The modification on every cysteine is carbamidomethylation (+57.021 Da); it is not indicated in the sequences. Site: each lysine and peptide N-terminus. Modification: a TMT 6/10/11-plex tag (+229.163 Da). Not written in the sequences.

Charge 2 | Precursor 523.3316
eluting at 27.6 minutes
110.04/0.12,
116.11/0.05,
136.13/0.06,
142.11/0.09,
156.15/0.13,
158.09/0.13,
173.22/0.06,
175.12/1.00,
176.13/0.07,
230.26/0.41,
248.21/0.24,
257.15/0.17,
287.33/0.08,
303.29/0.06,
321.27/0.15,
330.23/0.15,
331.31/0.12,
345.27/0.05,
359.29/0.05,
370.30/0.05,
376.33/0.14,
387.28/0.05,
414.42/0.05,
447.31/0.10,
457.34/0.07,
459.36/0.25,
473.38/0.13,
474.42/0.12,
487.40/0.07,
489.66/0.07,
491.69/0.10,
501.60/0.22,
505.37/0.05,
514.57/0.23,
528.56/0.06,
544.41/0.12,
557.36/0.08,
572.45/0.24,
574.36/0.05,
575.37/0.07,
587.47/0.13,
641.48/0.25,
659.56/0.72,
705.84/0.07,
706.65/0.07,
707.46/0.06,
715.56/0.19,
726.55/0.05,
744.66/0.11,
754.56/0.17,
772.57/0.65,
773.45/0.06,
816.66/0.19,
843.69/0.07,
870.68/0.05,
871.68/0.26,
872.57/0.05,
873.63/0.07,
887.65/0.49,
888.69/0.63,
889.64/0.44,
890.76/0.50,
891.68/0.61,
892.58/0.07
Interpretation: TQISLVR 0.99
Mods: only the fixed ones | Theoretical neutral mass: 1044.6494 Da | Cleavages seen: 6 of 6 | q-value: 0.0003 | Measured neutral mass: 1044.649 Da
Assignments: 158.09 is y1-NH3, 175.12 is y1, 257.15 is y2-NH3, 303.29 is a1, 331.31 is b1, 370.30 is y3-NH3, 387.28 is y3, 457.34 is y4-NH3, 459.36 is b2, 474.42 is y4, 514.57 is p-H2O²⁺, 544.41 is a3, 572.45 is b3, 587.47 is y5, 641.48 is b4-H2O, 659.56 is b4, 715.56 is y6, 754.56 is b5-H2O, 772.57 is b5, 773.45 is b5 M+1, 843.69 is a6, 871.68 is b6, 872.57 is b6 M+1

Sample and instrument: The analysed material came from Homo sapiens. Peptides were produced with trypsin as the protease. Mass spectrometer: Orbitrap Fusion. Fragmentation method: HCD. Low-resolution MS/MS; allow 0.5 m/z on fragment masses.